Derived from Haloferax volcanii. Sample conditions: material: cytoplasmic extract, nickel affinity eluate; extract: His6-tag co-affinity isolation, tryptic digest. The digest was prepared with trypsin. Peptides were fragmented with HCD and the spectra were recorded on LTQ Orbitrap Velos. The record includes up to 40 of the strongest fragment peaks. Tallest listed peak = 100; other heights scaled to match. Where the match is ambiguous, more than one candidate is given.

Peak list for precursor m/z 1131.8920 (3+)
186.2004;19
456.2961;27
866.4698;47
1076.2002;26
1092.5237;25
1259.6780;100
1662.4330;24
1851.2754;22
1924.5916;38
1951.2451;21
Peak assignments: 456.2961 -> y4 | 866.4698 -> y8 | 1259.6780 -> y12
Potential peptides:
#1 SDNTSWYDGDILLEALNNLPAPQPPTDAPLR (tentative)
Observed mass: 3392.654 Da